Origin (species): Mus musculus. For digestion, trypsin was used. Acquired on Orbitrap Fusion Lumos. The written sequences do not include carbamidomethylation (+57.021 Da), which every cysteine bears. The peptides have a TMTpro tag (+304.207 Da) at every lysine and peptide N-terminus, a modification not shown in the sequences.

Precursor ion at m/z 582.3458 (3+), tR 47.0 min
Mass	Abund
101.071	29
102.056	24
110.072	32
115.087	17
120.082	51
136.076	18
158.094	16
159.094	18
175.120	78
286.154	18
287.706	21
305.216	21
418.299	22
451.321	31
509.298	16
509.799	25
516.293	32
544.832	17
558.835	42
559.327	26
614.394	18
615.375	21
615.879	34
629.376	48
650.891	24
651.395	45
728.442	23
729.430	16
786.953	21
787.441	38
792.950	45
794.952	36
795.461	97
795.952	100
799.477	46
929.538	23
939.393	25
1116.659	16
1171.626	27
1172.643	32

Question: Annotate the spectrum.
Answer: Q immonium = 101.071, E immonium = 102.056, y1-NH3 = 158.094, W immonium = 159.094, y1 = 175.120, y2-NH3 = 286.154, b2(2+) = 287.706, intact tag = 305.216, b1 = 418.299, b6(2+) = 509.298, y5 = 516.293, b7(2+) = 558.835, b3-NH3 = 614.394, b8(2+) = 615.375, y6 = 629.376, b9(2+) = 650.891, y7 = 728.442, y8 = 799.477, b7 = 1116.659, y11 = 1171.626

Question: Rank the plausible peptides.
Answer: {"LRGWEAVLAAAQR": "99%"}